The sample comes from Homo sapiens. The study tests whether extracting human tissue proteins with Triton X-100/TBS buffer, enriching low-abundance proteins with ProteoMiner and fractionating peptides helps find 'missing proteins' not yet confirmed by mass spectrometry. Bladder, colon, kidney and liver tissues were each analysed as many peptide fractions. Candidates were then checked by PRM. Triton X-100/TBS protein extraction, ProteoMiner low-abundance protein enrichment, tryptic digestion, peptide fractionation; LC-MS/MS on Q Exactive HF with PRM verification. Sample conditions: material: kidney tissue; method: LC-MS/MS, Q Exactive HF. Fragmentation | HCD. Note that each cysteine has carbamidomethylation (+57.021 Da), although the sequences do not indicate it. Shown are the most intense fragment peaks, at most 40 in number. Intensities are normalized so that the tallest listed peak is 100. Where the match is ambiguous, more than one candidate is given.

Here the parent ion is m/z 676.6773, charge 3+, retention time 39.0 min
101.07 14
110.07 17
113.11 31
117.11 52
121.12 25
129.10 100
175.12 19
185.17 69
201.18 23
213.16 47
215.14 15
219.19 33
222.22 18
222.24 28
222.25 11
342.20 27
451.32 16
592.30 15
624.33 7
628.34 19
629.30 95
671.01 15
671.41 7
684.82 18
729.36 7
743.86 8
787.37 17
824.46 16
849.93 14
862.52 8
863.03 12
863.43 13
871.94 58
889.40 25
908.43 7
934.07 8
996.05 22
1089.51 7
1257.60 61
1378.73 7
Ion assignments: y1 175.12, y6 592.30, y7 729.36, y8 889.40, y10 1089.51, y12 1257.60, y12^2+ 629.30, y14^2+ 743.86, y15^2+ 787.37, y17^2+ 908.43, b2 213.16, b3 342.20, y13-NH3^2+ 684.82, a2 185.17, immonium Q 101.07, immonium H 110.07
Potential peptides:
#1 LVELSTQPATVCHGSATTR | secure, 99%
Intensity explained: 45%
Precursor neutral mass: 2027.010 Da